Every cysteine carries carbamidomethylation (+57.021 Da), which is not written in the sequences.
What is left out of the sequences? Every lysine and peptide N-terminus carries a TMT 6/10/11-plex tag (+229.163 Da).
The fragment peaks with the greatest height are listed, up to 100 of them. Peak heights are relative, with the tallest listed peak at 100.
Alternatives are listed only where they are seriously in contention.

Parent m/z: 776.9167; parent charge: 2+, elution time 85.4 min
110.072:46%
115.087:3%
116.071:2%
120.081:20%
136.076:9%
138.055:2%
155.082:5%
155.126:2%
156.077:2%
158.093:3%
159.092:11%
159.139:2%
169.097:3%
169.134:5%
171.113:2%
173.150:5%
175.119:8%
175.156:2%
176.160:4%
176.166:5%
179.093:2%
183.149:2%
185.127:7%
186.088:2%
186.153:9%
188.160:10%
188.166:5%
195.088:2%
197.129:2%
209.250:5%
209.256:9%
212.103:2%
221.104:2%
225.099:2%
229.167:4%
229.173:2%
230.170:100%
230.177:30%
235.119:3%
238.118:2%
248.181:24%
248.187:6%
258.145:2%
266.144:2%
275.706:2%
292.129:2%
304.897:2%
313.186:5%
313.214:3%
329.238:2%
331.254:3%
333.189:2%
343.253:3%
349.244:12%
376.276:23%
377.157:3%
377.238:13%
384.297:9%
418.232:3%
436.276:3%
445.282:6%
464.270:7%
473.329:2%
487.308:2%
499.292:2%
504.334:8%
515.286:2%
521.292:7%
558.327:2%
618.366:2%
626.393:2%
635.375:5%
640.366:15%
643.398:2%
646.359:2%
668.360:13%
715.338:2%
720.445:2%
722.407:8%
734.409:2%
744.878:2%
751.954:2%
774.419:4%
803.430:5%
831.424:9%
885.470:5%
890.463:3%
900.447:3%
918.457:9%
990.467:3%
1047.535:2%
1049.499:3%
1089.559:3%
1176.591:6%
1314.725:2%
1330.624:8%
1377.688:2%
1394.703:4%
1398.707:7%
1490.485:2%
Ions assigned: 120.081 [imm. F] | 136.076 [imm. Y] | 230.170 [intact tag] | 292.129 [internal-SGF] | 349.244 [a(1)] | 376.276 [y(1)] | 377.238 [b(1)] | 436.276 [a(2)] | 464.270 [b(2)] | 487.308 [y(2)-NH3] | 504.334 [y(2)] | 521.292 [b(3)] | 635.375 [y(3)] | 640.366 [a(4)] | 668.360 [b(4)] | 722.407 [y(4)] | 803.430 [a(5)] | 831.424 [b(5)] | 885.470 [y(5)] | 890.463 [a(6)] | 900.447 [b(6)-H2O] | 918.457 [b(6)] | 1049.499 [b(7)] | 1089.559 [y(7)] | 1176.591 [y(8)]
Matches:
1. FSGFYSMQK [0.99]
Modifications: only the fixed ones
Precursor error: +1.7 ppm
Cleavages seen: 8 of 8
From protein: Cysteine-rich motor neuron 1 protein (CRIM1, Q9NZV1)
Location: 1015-1023
Protein's organism: Homo sapiens
Order taken from the database: none

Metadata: Sampled organism(s): Homo sapiens. Sample conditions: run type: fraction series; material: cells; fraction: 8. The protease used was trypsin. Instrument: Q Exactive HF (fragmentation by HCD).